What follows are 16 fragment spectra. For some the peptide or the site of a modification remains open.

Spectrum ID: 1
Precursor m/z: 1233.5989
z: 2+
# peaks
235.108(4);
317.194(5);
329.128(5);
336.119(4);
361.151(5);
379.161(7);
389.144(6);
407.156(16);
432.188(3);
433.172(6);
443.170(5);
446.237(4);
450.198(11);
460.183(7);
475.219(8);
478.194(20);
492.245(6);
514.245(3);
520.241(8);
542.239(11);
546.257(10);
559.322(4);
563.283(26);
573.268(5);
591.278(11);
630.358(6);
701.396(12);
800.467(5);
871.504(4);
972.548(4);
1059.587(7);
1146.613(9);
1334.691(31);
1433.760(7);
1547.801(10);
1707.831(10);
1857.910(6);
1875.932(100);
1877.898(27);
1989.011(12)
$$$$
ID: AN(deam)GYAIPAC(cam)NVTSSSTAVAALEAAR
Match confidence: 0.95
Formula: C103H168N30O38S
Mass error: -1.0 ppm
Explained intensity: 83%
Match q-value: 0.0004
Protein: Fructose-bisphosphate aldolase (SMACR_08213, A0A8S8ZDL3)
Position in protein: 28-52
Species: Sordaria macrospora
Peak assignments: internal YA (235.108), y3 (317.194), internal PAC(cam) (329.128), internal N(deam)GY (336.119), a4 (379.161), b4-H2O (389.144), b4 (407.156), internal PAC(cam)N (443.170), y4 (446.237), a5 (450.198), b5-H2O (460.183), b5 (478.194), internal PAC(cam)NV (542.239), y5 (559.322), a6 (563.283), b6-H2O (573.268), b6 (591.278), y6 (630.358), y7 (701.396), y8 (800.467), y9 (871.504), y10 (972.548), y11 (1059.587), y12 (1146.613), y14 (1334.691), y15 (1433.760), y16 (1547.801), y17 (1707.831), y19-H2O (1857.910), y19 (1875.932), y20 (1989.011)

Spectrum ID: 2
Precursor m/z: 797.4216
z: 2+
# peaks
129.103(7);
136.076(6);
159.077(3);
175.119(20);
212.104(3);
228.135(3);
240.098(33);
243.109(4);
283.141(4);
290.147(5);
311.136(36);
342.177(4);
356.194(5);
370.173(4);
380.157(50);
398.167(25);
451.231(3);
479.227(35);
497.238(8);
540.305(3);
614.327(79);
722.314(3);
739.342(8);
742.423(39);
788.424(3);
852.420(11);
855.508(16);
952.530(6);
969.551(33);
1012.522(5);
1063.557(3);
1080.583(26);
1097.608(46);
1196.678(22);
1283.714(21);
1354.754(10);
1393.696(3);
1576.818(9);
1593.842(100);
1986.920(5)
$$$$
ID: AN(-nh3)AASVQNIKPQVDR
Match confidence: 0.70
Other candidates: anything else, 0.30
Peak assignments: internal AS (159.077), y1 (175.119), a3 (212.104), internal VQ (228.135), b3 (240.098), internal QN (243.109), a4 (283.141), y2 (290.147), b4 (311.136), internal VQN (342.177), internal QNI (356.194), a5 (370.173), b5-H2O (380.157), b5 (398.167), b6-H2O (479.227), b6 (497.238), y9-H2O++ (540.305), y5 (614.327), b8-NH3 (722.314), b8 (739.342), y6 (742.423), parent-H2O++ (788.424), b9 (852.420), y7 (855.508), y8-NH3 (952.530), y8 (969.551), y9-NH3 (1080.583), y9 (1097.608), y10 (1196.678), y11 (1283.714), y12 (1354.754), parent (1593.842)

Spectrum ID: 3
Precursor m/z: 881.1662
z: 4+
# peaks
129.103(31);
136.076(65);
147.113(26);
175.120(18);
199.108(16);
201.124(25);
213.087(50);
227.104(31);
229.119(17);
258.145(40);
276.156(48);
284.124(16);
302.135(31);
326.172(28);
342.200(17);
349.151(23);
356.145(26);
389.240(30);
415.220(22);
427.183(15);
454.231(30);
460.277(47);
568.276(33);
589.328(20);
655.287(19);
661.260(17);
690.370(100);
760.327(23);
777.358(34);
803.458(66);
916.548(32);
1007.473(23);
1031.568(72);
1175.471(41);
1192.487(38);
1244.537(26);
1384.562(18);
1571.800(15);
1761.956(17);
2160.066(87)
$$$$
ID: YGQSAGNVGDEGGVAPDIQNPEEALDLITEAIEK with a sodium ion in place of a proton (+21.982 Da) (unlocalised)
Match confidence: 0.40
Other candidates: anything else, 0.60
Peak assignments: y1-H2O (129.103), Y immonium (136.076), y1 (147.113), internal DI-CO (201.124), internal PD (213.087), internal DI (229.119), y2-H2O (258.145), y2 (276.156), internal APD (284.124), internal TEA (302.135), internal PDI (326.172), b3 (349.151), y3 (389.240), internal ITEA (415.220), internal PDIQ (454.231), y4 (460.277), internal PDIQN (568.276), y5 (589.328), b7-NH3 (661.260), y6 (690.370), b8-NH3 (760.327), b8 (777.358), y7 (803.458), y8 (916.548), y9 (1031.568), b13-NH3 (1175.471), b13 (1192.487), y19 (2160.066)

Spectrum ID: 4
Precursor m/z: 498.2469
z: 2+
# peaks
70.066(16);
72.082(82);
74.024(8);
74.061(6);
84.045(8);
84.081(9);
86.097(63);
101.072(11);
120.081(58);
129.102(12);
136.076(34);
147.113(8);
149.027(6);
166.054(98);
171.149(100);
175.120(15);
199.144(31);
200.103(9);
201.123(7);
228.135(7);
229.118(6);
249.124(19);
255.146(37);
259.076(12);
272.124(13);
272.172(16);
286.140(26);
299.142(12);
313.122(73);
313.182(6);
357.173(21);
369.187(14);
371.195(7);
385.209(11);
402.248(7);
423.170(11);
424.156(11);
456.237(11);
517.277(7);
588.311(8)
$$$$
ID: VVGDLAQFM(ox)
Match confidence: 0.99
Formula: C44H70N10O14S
Mass error: -0.1 ppm
Explained intensity: 70%
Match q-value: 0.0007
Protein: Pyruvate carboxylase (SMACR_05967, A0A8S8ZUM7)
Position in protein: 883-891
Species: Sordaria macrospora
Cleavage: one end was not made by the enzyme
Peak assignments: V immonium (72.082), Q-NH3 immonium (84.045), L/I immonium (86.097), Q immonium (101.072), F immonium (120.081), y1 (166.054), a2 (171.149), b2 (199.144), internal AQ (200.103), internal DL-CO (201.123), internal DL (229.118), y2-CH4SO (249.124), internal VGD (272.124), internal GDL (286.140), y2 (313.122), b4 (371.195), internal VGDL (385.209), y3-H2O (423.170), y3-NH3 (424.156)

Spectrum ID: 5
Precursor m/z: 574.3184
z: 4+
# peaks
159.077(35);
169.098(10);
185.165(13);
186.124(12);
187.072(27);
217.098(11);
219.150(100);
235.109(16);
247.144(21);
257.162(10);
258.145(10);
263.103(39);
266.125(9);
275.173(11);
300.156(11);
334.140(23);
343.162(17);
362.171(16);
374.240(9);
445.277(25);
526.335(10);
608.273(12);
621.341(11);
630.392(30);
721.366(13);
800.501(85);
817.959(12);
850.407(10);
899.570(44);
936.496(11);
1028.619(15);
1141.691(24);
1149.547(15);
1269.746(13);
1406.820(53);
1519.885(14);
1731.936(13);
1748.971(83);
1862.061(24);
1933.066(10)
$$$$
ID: VFDALNDIHQLEVGIK(cam)AVQK
Match confidence: 0.90
Formula: C103H168N28O31
Mass error: +0.6 ppm
Explained intensity: 86%
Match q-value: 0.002
Protein: Pyruvate carboxylase (SMACR_05967, A0A8S8ZUM7)
Position in protein: 649-668
Species: Sordaria macrospora
Peak assignments: internal DA-CO (159.077), internal DA (187.072), a2 (219.150), internal FD-CO (235.109), b2 (247.144), y2-H2O (257.162), y2-NH3 (258.145), internal FD (263.103), internal HQ (266.125), y2 (275.173), internal DAL (300.156), internal FDA (334.140), internal LND (343.162), b3 (362.171), y3 (374.240), y4 (445.277), y5 (630.392), y7 (800.501), y14++ (817.959), y8 (899.570), y9 (1028.619), y10 (1141.691), y11 (1269.746), y12 (1406.820), y13 (1519.885), y15-NH3 (1731.936), y15 (1748.971), y16 (1862.061), y17 (1933.066)

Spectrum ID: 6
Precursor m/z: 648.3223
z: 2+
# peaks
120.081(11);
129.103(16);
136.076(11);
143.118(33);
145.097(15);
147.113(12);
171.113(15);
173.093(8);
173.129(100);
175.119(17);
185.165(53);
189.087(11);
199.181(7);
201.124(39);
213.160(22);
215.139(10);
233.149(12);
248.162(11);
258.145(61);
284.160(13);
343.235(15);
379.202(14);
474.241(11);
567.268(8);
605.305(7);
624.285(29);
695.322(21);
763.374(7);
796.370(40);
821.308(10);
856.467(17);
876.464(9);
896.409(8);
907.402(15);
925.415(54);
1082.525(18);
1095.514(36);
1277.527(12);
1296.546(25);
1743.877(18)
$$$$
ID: SLGIETAGGMMTK
Match confidence: 0.99
Formula: C53H94N14O19S2
Mass error: +3.0 ppm
Explained intensity: 62%
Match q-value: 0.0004
Protein: Heat shock protein 70 (SMACR_08900, A0A8S8ZGZ7)
Position in protein: 399-411
Species: Sordaria macrospora
Cleavage: one end was not made by the enzyme
Peak assignments: y1-H2O (129.103), internal LG-CO (143.118), internal TA-CO (145.097), y1 (147.113), internal LG (171.113), internal TA (173.093), a2 (173.129), b2 (201.124), y2 (248.162), b3 (258.145), y3 (379.202), y5 (567.268), y6 (624.285), y7 (695.322), y8 (796.370), y9-H2O (907.402), y9 (925.415), y11 (1095.514)

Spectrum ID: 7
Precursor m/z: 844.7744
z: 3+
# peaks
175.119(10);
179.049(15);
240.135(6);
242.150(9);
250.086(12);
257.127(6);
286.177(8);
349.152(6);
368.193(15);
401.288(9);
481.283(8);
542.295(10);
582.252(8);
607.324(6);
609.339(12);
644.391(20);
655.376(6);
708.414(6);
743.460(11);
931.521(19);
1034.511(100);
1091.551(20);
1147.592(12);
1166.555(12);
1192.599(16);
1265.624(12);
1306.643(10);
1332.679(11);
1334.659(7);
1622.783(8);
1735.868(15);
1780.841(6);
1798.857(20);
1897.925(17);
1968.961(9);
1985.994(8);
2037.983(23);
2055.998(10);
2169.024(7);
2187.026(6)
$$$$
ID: LQVEHPTTEMVSGVNLPAAQLQVA
Match confidence: 0.90
Formula: C110H182N30O36S
Mass error: -1.6 ppm
Explained intensity: 13%
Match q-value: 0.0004
Protein: Biotin carboxylase (SMACR_09567, A0A8S8ZG96)
Position in protein: 376-399
Species: Sordaria macrospora
Cleavage: one end was not made by the enzyme
Peak assignments: b2 (242.150), b5 (607.324), b10 (1166.555), b11 (1265.624), b12-H2O (1334.659), b15 (1622.783), b16 (1735.868)

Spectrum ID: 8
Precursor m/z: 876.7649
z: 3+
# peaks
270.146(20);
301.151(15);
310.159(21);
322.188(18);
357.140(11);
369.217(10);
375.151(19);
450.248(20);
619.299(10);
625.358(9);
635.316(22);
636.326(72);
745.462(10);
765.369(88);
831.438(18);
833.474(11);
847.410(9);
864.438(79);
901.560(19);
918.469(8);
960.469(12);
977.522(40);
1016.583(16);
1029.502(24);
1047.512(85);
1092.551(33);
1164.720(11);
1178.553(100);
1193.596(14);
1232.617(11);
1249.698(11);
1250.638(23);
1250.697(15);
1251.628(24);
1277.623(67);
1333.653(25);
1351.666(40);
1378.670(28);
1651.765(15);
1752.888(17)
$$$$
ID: (fo)-LQVEHPVSEMVTGTDLVEWQFR
Match confidence: 0.80
Other candidates: anything else, 0.20
Peak assignments: b2 (270.146), y2 (322.188), b3 (369.217), internal TGTD (375.151), y3 (450.248), y4-NH3 (619.299), b5 (635.316), y4 (636.326), y5 (765.369), b7 (831.438), y6-NH3 (847.410), y6 (864.438), b8 (918.469), y7 (977.522), b9-H2O (1029.502), b9 (1047.512), y8 (1092.551), b10 (1178.553), y9 (1193.596), y10-H2O (1232.617), b11 (1277.623), y11-H2O (1333.653), y11 (1351.666), b12 (1378.670), b15 (1651.765)

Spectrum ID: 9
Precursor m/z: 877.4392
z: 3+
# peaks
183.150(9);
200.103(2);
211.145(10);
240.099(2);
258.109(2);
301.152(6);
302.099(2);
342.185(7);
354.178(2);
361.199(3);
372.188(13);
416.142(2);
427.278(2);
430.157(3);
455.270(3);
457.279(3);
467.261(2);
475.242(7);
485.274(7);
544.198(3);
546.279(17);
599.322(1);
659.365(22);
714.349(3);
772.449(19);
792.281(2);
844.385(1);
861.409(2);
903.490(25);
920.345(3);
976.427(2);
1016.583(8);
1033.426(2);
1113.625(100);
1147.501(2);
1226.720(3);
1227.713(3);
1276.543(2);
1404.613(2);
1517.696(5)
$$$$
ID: TAQAINDFNN(deam)GEQLPLMILANWR
Match confidence: 0.55
Other candidates: TAQAINDFN(deam)NGEQLPLMILANWR, 0.40
Positional isomers that this scan does not fully resolve.
Protein: Biotin carboxylase (SMACR_09567, A0A8S8ZG96)
Position in protein: 1955-1977
Species: Sordaria macrospora
Peak assignments, assuming the first: internal LP-CO (183.150), internal AQ (200.103), internal LP (211.145), internal EQ-H2O (240.099), internal EQ (258.109), b3 (301.152), internal N(deam)GE (302.099), internal PLM (342.185), b4-H2O (354.178), y2 (361.199), b4 (372.188), internal NN(deam)GE (416.142), internal N(deam)GEQ (430.157), internal LPLM (455.270), a5 (457.279), b5-H2O (467.261), y3 (475.242), b5 (485.274), y4 (546.279), b6 (599.322), y5 (659.365), b7 (714.349), y6 (772.449), b8-NH3 (844.385), b8 (861.409), y7 (903.490), y8 (1016.583), y9 (1113.625), b11 (1147.501), y10 (1226.720), y10 isotope (1227.713), b12 (1276.543), b13 (1404.613), b14 (1517.696)

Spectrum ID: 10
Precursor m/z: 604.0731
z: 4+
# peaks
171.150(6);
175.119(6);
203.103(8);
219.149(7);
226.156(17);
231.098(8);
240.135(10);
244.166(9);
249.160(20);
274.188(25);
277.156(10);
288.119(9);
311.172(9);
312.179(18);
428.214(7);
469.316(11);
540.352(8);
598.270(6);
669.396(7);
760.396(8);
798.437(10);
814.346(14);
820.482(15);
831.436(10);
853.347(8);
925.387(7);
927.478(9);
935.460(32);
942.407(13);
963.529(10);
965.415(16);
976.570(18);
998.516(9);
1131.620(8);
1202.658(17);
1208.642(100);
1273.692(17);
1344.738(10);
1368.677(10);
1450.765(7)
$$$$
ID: (fo)-KAEAPKPAAAPAAAAAAEEEAPKPK
Match confidence: 0.55
Other candidates: K(fo)AEAPKPAAAPAAAAAAEEEAPKPK, 0.10; anything else, 0.35
Positional isomers that this scan does not fully resolve.
Peak assignments, assuming the first: y2-H2O (226.156), internal PAA (240.135), y2 (244.166), internal PAAA (311.172), b4 (428.214), y4 (469.316), y5 (540.352), y6 (669.396), y7 (798.437), y8 (927.478), b10 (963.529), y9 (998.516), b12 (1131.620), b13 (1202.658), b14 (1273.692), b15 (1344.738), y15 (1450.765)

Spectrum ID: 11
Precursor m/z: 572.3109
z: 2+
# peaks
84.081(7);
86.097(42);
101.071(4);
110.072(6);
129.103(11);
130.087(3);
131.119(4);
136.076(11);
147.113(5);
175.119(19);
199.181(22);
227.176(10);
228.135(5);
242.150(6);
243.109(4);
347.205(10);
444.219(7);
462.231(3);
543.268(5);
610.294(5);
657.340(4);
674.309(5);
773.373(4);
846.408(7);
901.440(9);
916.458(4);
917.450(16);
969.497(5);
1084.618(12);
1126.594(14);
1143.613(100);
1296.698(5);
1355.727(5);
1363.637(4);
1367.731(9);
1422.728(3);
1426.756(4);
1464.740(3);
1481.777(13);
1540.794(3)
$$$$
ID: LIAGGAAQN(deam)TAR
Match confidence: 0.65
Other candidates: anything else, 0.35
Peak assignments: L/I immonium (86.097), Q immonium (101.071), y1 (175.119), a2 (199.181), b2 (227.176), internal IAG (242.150), y3 (347.205), y4-H2O (444.219), y4 (462.231), y9 (846.408), y10 (917.450), b11 (969.497), parent (1143.613)

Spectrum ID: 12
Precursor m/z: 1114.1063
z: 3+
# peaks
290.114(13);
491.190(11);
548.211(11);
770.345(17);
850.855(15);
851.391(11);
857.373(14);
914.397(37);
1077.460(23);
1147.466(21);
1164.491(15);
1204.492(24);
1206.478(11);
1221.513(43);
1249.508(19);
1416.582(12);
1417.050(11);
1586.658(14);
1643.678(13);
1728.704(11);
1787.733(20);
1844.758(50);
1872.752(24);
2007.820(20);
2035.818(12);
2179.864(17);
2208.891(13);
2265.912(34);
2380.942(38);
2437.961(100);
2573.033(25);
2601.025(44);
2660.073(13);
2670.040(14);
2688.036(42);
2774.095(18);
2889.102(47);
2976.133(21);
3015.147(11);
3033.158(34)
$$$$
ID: GSYGSGGSSYGSGGGS(fo)YGSGGGGGGHGSYGSGSSSGGYR
Match confidence: 0.40
Other candidates: GSYGSGGSSYGS(fo)GGGSYGSGGGGGGHGSYGSGSSSGGYR, 0.15; GSYGSGGS(fo)SYGSGGGSYGSGGGGGGHGSYGSGSSSGGYR, 0.10; GSYGSGGSS(fo)YGSGGGSYGSGGGGGGHGSYGSGSSSGGYR, 0.10; anything else, 0.25
Positional isomers that this scan does not fully resolve.
Peak assignments, assuming the first: b3-H2O (290.114), b6-H2O (491.190), b7-H2O (548.211), y8 (770.345), y20++ (850.855), y9 (857.373), y10 (914.397), y11 (1077.460), y27++ (1147.466), y12 (1164.491), y13-NH3 (1204.492), y13 (1221.513), y18 (1586.658), y19 (1643.678), y21 (1787.733), y22 (1844.758), y23 (2007.820), y25 (2179.864), y28 (2380.942), y29 (2437.961), y30 (2601.025), y31-H2O (2670.040), y31 (2688.036), b35 (2889.102)

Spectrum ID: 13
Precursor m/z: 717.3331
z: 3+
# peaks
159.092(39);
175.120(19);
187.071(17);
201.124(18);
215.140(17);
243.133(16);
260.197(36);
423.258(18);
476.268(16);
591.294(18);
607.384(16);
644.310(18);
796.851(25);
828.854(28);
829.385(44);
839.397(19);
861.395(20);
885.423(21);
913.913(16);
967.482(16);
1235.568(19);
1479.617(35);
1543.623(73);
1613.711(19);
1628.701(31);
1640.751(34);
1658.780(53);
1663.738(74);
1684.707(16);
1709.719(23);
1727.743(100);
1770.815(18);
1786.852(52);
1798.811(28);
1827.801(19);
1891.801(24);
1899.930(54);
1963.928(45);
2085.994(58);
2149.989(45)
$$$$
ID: unknown

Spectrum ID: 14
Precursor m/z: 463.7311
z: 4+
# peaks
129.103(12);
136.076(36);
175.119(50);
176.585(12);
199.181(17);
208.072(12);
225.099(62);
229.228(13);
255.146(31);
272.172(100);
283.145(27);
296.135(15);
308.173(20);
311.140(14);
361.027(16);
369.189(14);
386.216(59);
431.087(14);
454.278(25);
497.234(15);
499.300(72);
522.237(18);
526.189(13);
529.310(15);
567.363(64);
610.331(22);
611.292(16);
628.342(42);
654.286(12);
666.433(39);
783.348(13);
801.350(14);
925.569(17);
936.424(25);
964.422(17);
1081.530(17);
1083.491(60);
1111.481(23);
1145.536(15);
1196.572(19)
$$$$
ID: SHADDKFYFLELNPR
Match confidence: 0.99
Formula: C85H122N22O25
Mass error: +0.1 ppm
Explained intensity: 66%
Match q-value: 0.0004
Protein: Biotin carboxylase (SMACR_09567, A0A8S8ZG96)
Position in protein: 361-375
Species: Sordaria macrospora
Cleavage: one end was not made by the enzyme
Peak assignments: Y immonium (136.076), y1 (175.119), b2 (225.099), y2-NH3 (255.146), y2 (272.172), internal FY-CO (283.145), b3 (296.135), internal FY (311.140), y3-NH3 (369.189), y3 (386.216), y4 (499.300), b5 (526.189), y5-H2O (610.331), y5 (628.342), b6 (654.286), b7-H2O (783.348), b7 (801.350), a8 (936.424), b8 (964.422), a9 (1083.491), b9 (1111.481)

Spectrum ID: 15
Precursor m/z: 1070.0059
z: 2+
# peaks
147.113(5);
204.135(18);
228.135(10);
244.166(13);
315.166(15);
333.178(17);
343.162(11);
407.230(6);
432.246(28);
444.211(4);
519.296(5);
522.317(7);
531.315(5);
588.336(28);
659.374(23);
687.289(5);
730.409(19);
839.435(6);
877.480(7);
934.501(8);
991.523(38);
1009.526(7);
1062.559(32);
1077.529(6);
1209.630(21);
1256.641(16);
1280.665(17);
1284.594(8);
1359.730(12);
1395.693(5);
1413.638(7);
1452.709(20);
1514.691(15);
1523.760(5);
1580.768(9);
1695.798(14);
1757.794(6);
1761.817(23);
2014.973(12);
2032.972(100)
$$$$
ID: INDTN(deam)GAGDAFAGGFAAGVVEGK
Match confidence: 0.98
Formula: C92H139N25O34
Mass error: +2.6 ppm
Explained intensity: 59%
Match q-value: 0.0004
Protein: adenosine kinase (SMACR_08849, A0A8S8ZX77)
Position in protein: 400-422
Species: Sordaria macrospora
Peak assignments: y1 (147.113), y2 (204.135), b2 (228.135), a3 (315.166), y3 (333.178), b3 (343.162), y4 (432.246), b4 (444.211), y5 (531.315), y6 (588.336), y7 (659.374), y8 (730.409), y9 (877.480), y10 (934.501), y11 (991.523), y12 (1062.559), y13 (1209.630), y14 (1280.665), y15 (1395.693), y16 (1452.709), y17 (1523.760), y18 (1580.768), y19 (1695.798)

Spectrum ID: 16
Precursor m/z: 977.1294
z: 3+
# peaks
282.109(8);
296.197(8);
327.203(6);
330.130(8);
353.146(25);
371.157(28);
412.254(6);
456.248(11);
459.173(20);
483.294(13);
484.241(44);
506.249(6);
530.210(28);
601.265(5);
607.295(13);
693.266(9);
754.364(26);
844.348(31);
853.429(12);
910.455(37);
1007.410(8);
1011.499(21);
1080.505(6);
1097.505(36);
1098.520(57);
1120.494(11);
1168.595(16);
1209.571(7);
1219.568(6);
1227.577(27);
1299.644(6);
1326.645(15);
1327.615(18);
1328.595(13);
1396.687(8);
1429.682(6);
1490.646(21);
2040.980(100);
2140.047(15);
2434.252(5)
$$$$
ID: DPSAIPWSETGADYIVESTGVFTT(fo)TEK
Match confidence: 0.20
Other candidates: DPSAIPWSETGADYIVESTGVFTTT(fo)EK, 0.20; anything else, 0.60
Positional isomers that this scan does not fully resolve.
Peak assignments, assuming the first: b3-H2O (282.109), b4-H2O (353.146), b4 (371.157), a5 (456.248), b5 (484.241), y4 (506.249), internal PWSET (601.265), y5 (607.295), y6 (754.364), y7 (853.429), y8 (910.455), y9 (1011.499), y11-H2O (1209.571), y11 (1227.577), y12 (1326.645), b14 (1490.646)

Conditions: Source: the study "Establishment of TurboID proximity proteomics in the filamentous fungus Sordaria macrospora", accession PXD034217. The sample material stems from Sordaria macrospora. Proteins were cut into peptides with trypsin. Instrument: Q Exactive HF. Multiply charged fragments may be listed at their singly charged m/z, since the data were charge-deconvoluted.